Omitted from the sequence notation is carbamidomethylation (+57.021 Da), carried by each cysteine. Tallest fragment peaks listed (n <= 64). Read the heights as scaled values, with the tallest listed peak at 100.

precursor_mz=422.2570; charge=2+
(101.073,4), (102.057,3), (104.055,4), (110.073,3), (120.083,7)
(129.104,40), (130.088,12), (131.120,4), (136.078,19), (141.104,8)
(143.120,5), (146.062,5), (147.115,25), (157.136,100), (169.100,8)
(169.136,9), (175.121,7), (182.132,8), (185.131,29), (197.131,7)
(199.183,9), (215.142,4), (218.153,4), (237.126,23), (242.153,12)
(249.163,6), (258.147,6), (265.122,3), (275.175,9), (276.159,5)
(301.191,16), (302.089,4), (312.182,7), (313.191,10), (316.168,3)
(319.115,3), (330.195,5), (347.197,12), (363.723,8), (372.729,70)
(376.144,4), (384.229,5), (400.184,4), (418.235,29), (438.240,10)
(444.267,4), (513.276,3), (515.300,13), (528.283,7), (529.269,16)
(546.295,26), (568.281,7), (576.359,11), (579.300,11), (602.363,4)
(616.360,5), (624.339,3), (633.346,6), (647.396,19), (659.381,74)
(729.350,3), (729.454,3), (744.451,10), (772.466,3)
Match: AIIQAAEK 0.99
Mods: none; Elemental formula: C37H66N10O12; Precursor mass error: +15.7 ppm; Share of listed intensity explained: 52%; Bond coverage: 7 of 7; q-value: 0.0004; Measured neutral mass: 842.499 Da
Assigned peaks: immonium Q = 101.07, immonium E = 102.06, y1-H2O = 129.10, y1-NH3 = 130.09, y1 = 147.12, a2 = 157.14, b2 = 185.13, internal IQ = 242.15, y2-H2O = 258.15, y2 = 276.16, internal IQA = 313.19, y6++ = 330.20, y3 = 347.20, internal IQAA = 384.23, y4 = 418.24, y5-H2O = 528.28, y5-NH3 = 529.27, y5 = 546.30, y6 = 659.38, y7 = 772.47

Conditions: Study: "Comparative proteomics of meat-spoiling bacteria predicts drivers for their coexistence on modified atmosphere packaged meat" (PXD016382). The sample: material: bacterial cells; medium: meat simulation medium; time: exponential growth phase. The peptides come from proteins digested with trypsin. The instrument in this experiment was Q Exactive HF-X; ions were fragmented by HCD.